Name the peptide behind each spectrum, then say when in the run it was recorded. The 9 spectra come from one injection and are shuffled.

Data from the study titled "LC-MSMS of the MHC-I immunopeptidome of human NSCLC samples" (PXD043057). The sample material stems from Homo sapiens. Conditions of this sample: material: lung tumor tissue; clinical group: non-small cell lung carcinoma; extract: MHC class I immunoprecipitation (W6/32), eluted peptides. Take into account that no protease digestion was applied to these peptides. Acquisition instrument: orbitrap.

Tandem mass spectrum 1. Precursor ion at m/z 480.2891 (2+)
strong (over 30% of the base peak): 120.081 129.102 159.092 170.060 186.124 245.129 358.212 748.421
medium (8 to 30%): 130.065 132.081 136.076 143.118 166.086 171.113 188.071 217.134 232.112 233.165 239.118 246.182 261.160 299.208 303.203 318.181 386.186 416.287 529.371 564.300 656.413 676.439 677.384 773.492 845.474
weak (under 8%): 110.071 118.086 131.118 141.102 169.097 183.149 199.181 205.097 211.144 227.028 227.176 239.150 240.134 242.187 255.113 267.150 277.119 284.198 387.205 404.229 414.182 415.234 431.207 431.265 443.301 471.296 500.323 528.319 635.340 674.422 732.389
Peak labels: {"y1": 118.086, "y2": 246.182, "y3": 303.203, "y4": 416.287, "y5": 529.371, "y6": 676.439, "y7": 773.492, "b3": 431.207, "internal LLG": 284.198, "internal LGK": 299.208, "internal PFL": 358.212, "internal FLLG": 431.265, "internal PFLL": 471.296, "internal PFLLG": 528.319, "internal PFLLGK": 656.413, "imm(F)": 120.081, "imm(W)": 159.092}
Sequences that fit:
- WPFLLGKV | 99%
Elution time: 81.7 minutes

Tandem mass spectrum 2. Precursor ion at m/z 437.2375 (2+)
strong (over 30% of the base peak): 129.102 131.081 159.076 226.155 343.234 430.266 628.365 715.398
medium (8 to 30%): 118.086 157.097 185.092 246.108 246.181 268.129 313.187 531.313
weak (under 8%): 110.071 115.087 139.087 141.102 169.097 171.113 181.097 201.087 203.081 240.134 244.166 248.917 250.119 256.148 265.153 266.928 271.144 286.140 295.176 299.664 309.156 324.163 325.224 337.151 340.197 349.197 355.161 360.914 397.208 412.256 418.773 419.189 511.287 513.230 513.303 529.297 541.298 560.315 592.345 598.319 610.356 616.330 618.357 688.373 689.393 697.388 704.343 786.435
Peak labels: {"y1": 118.086, "y2": 246.181, "y3": 343.234, "y4": 430.266, "y5": 531.313, "y6": 628.365, "y7": 715.398, "y8": 786.435, "b2": 159.076, "b3": 246.108, "y3-H2O": 325.224, "y4-H2O": 412.256, "y5-H2O": 513.303, "y6-H2O": 610.356, "y7-H2O": 697.388, "y7-H2O++": 349.197, "b6-H2O": 513.230, "a2": 131.081, "internal SP-CO": 157.097, "internal SP": 185.092, "internal PK": 226.155, "internal SPT-H2O": 268.129, "internal SPT": 286.140, "internal SPK-H2O": 295.176, "internal SPK": 313.187, "internal PTSPK": 511.287}
Sequences that fit:
- SASPTSPKV | 99%
Elution time: 20.0 minutes

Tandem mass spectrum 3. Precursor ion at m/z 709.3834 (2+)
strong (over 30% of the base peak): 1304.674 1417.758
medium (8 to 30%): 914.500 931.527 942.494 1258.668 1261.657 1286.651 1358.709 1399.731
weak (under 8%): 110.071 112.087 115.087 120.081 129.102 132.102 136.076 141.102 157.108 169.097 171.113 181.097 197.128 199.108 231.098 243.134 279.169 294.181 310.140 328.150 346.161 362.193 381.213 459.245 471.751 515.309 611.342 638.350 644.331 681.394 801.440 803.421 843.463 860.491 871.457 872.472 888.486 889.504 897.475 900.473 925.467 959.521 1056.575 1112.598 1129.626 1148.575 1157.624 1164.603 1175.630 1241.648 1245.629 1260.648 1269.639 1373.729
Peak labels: {"y1": 132.102, "y3": 362.193, "y4": 459.245, "y10": 1164.603, "y11": 1261.657, "b7": 888.486, "b8": 959.521, "b9": 1056.575, "b10": 1157.624, "y2-H2O": 243.134, "b5-NH3": 611.342, "b7-NH3": 871.457, "b8-NH3": 942.494, "b8-NH3++": 471.751, "b11-NH3": 1269.639, "a7": 860.491, "a8": 931.527, "a10": 1129.626, "precursor": 1417.758, "internal PTE-H2O": 310.140, "internal PTE": 328.150, "imm(R-NH3)": 112.087, "imm(F)": 120.081, "imm(Y)": 136.076}
Sequences that fit:
- RPFRAPYAPTEL | 99%
Elution time: 48.7 minutes

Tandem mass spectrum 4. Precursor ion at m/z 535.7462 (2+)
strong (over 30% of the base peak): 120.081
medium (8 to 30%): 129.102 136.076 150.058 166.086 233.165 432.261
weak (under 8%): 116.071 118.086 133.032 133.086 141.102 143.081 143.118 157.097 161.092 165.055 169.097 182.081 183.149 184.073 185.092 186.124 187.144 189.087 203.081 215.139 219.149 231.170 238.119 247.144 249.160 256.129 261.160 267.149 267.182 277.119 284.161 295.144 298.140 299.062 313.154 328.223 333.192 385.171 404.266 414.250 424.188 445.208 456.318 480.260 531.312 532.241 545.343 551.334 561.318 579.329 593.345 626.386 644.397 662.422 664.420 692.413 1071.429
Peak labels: {"y1": 150.058, "b2": 185.092, "b3": 256.129, "b4": 385.171, "b5": 532.241, "b3-H2O": 238.119, "a2": 157.097, "internal PAE": 298.140, "internal EFF": 424.188, "internal PAEF": 445.208, "imm(F)": 120.081}
Sequences that fit:
- SPAEFFELM | 95%
Elution time: 85.8 minutes

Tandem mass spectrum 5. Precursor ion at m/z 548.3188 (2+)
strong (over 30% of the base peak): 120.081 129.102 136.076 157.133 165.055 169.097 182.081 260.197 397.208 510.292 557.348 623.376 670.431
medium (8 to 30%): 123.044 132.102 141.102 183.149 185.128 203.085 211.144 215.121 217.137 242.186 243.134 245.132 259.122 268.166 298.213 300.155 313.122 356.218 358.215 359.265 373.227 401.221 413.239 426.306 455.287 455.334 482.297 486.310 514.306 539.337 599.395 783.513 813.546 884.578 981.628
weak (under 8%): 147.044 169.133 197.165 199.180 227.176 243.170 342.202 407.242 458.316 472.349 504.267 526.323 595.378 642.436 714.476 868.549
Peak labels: {"y1": 182.081, "y2": 313.122, "b2": 185.128, "b3": 298.213, "b4": 426.306, "b5": 557.348, "b6": 670.431, "b7": 783.513, "b5-H2O": 539.337, "a2": 157.133, "a6": 642.436, "internal MIL": 358.215, "internal LKM": 373.227, "internal ILKM": 486.310, "imm(Y)": 136.076}
Sequences that fit:
- AILKMILMY | 99%
Probable co-eluting peptide: IPAVELIVKL, 2+, precursor 547.86. Ions: y1 132.102, b2 211.144, y2 260.197, y3 359.265, y4 472.349, b5 510.292, b6 623.376, y6 714.476, y7 813.546, y8 884.578, y9 981.628
Elution time: 80.3 minutes

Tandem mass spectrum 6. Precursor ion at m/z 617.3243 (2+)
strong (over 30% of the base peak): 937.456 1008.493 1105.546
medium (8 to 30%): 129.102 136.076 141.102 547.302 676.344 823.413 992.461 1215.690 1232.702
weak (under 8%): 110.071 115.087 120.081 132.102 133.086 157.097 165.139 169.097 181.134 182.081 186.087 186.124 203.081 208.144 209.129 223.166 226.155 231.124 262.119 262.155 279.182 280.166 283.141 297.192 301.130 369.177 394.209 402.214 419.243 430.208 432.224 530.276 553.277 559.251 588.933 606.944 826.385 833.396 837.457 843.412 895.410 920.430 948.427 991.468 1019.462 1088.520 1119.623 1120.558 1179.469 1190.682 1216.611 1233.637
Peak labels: {"y1": 132.102, "y3": 419.243, "y4": 547.302, "y5": 676.344, "y6": 823.413, "y7": 937.456, "y8": 1008.493, "y9": 1105.546, "y9++": 553.277, "b2": 226.155, "b3": 297.192, "y3-NH3": 402.214, "y4-NH3": 530.276, "y7-NH3": 920.430, "y8-NH3": 991.468, "y9-NH3": 1088.520, "b2-H2O": 208.144, "b2-NH3": 209.129, "b3-H2O": 279.182, "b3-NH3": 280.166, "b4-NH3": 394.209, "precursor": 1233.637, "internal PA-CO": 141.102, "internal PA": 169.097, "internal AN": 186.087, "internal NF": 262.119, "internal PAN": 283.141, "internal PANF": 430.208, "internal PANFE": 559.251, "imm(F)": 120.081}
Sequences that fit:
- KPANFEQRML | 99%
Elution time: 42.3 minutes

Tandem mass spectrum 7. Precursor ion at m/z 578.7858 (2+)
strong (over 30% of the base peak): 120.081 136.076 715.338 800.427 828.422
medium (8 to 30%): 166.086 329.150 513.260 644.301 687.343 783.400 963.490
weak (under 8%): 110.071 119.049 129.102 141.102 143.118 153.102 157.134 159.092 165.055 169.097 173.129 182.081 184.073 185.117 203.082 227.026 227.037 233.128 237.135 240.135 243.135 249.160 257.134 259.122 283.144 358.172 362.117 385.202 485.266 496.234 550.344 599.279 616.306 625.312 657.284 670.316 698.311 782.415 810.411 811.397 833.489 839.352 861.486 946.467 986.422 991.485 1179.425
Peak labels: {"y1": 166.086, "y2": 329.150, "b3": 385.202, "b4": 513.260, "b4++": 257.134, "b5": 644.301, "b6": 715.338, "b6++": 358.172, "b7": 828.422, "b8": 991.485, "b2-NH3": 237.135, "b4-NH3": 496.234, "b6-NH3": 698.311, "b7-H2O": 810.411, "b7-NH3": 811.397, "a4": 485.266, "a5": 616.306, "a6": 687.343, "a7": 800.427, "a8": 963.490, "imm(F)": 120.081, "imm(Y)": 136.076}
Sequences that fit:
- RPMQMALYF | 99%
Elution time: 71.5 minutes

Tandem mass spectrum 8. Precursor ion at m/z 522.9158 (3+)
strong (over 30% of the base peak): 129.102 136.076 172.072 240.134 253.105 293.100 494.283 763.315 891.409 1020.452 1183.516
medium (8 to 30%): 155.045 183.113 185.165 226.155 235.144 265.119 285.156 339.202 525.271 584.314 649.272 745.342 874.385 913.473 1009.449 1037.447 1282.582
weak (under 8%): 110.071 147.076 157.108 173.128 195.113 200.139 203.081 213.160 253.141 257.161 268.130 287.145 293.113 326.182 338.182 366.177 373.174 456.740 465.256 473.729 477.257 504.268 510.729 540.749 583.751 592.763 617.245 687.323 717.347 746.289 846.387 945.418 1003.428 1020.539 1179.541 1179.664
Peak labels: {"y2": 147.076, "y6": 649.272, "y7": 763.315, "y8": 891.409, "y9": 1020.452, "y9++": 510.729, "y10": 1183.516, "y11": 1282.582, "b2": 172.072, "b3": 285.156, "y5-NH3++": 265.119, "y7-NH3": 746.289, "y8-NH3": 874.385, "y9-NH3": 1003.428, "y10-NH3++": 583.751, "b2-NH3": 155.045, "b3-NH3": 268.130, "a3": 257.161, "internal IV-CO": 185.165, "internal IV": 213.160, "internal YE": 293.113, "imm(Y)": 136.076}
Sequences that fit:
- GNIVYEKNCRNEAG | 99%
Elution time: 21.9 minutes

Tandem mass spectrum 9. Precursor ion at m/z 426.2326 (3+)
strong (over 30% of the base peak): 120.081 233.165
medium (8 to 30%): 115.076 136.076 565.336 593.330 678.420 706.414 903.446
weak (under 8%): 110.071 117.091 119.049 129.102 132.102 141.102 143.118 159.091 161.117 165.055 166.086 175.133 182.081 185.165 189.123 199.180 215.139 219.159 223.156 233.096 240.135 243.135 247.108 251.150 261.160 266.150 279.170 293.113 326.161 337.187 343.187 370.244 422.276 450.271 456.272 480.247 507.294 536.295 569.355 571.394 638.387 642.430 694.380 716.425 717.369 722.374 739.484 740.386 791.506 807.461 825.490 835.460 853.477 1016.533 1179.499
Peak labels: {"y1": 182.081, "y5": 717.369, "y6": 903.446, "y7": 1016.533, "b2": 261.160, "b5": 716.425, "b6": 853.477, "y2-H2O": 293.113, "a2": 233.165, "a6": 825.490, "internal LE-CO": 215.139, "internal HL-CO": 223.156, "internal LE": 243.135, "internal HL": 251.150, "internal WR": 343.187, "internal LWR": 456.272, "internal WRH": 480.247, "internal RHLE": 536.295, "internal ILWR": 569.355, "internal LWRH": 593.330, "imm(H)": 110.071, "imm(F)": 120.081, "imm(Y)": 136.076, "imm(W)": 159.091}
Sequences that fit:
- FILWRHLEY | 99%
Elution time: 66.5 minutes